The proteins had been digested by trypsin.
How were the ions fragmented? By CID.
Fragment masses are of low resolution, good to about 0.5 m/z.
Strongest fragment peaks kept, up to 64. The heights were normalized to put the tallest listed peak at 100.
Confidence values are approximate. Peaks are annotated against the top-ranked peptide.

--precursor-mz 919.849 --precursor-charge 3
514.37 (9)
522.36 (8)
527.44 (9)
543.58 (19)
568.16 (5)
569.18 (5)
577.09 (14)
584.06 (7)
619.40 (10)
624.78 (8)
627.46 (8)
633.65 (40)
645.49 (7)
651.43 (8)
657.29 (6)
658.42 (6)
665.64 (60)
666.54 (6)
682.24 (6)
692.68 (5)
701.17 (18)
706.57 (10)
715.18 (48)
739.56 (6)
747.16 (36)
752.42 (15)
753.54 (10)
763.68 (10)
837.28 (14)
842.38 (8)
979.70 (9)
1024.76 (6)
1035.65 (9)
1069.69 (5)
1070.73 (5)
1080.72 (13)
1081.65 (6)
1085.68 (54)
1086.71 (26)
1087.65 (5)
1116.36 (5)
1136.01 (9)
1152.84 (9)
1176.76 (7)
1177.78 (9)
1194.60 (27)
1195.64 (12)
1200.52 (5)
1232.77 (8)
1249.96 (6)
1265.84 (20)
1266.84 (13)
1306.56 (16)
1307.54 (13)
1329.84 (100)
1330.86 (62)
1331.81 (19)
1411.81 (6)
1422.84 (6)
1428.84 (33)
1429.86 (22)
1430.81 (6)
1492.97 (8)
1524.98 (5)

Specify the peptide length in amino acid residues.
24 residues in total.

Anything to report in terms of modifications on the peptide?
Nope.

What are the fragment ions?
  527.44 b5
  543.58 y10^2+
  577.09 b10^2+
  633.65 b11^2+
  665.64 y12^2+
  715.18 b12^2+
  747.16 y13^2+
  763.68 b13^2+
  837.28 b14^2+
  979.70 y17-18^2+
  1024.76 b9
  1035.65 b18^2+
  1085.68 y10
  1086.71 y10 isotope
  1116.36 y19^2+
  1136.01 b20^2+
  1152.84 b10
  1200.52 b21^2+
  1232.77 y11
  1249.96 b22^2+
  1265.84 b11
  1266.84 b11 isotope
  1306.56 b23^2+
  1329.84 y12
  1330.86 y12 isotope
  1411.81 b12-17
  1428.84 b12
  1429.86 b12 isotope
  1492.97 y13

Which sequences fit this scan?
ENVALVRLEQIYPFPATQVTEVLK
Est. probability: 99%
Other contenders: none in contention

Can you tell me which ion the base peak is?
The peak at m/z 1329.84 is the ion y12, which here means the last 12 residues (PFPATQVTEVLK), charge 1+.

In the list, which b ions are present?
b5, b9, b10, b11, b12, b13, b14, b18, b20, b21, b22 and b23.

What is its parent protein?
oxoglutarate dehydrogenase (succinyl-transferring) (B9G79_05650, A0A1Z3N6K0, Bdellovibrio bacteriovorus), residues 804 to 827.